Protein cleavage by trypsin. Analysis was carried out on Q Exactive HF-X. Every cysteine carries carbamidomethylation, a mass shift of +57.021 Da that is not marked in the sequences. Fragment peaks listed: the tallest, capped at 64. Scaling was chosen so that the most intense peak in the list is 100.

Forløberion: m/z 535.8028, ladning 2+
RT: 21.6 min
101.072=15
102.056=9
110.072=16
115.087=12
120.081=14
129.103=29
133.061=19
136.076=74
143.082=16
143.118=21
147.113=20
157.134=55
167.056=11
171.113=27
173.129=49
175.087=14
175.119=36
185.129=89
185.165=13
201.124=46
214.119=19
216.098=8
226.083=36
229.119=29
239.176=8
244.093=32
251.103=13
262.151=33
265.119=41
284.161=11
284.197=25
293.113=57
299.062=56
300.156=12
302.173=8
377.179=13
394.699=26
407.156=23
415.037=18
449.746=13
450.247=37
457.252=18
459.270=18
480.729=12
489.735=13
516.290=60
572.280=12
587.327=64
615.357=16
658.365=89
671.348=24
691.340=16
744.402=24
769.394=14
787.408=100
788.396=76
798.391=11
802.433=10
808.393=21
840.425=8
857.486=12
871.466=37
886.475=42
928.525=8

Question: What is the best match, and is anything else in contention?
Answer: ALVEAAGGQVR (99%)

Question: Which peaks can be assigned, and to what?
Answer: 175.119 is y1, 459.270 is y4, 516.290 is y5, 587.327 is y6, 658.365 is y7, 787.408 is y8, 886.475 is y9, 185.129 is b2, 284.197 is b3, 769.394 is y8-H2O, 157.134 is a2, 300.156 is internal VEA, 101.072 is immonium Q, 102.056 is immonium E

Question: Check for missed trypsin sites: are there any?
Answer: No missed sites.

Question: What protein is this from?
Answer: Putative succinyl-diaminopimelate desuccinylase DapE (dapE, P9WHS9, Mycobacterium tuberculosis), residues 290 to 300.

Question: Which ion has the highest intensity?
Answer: Assignment for m/z 787.408: y8, i.e. the last 8 residues (EAAGGQVR), charge 1+.

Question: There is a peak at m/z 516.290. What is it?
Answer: At m/z 516.290 the ion is y5, which denotes the last 5 residues (GGQVR), charge 1+.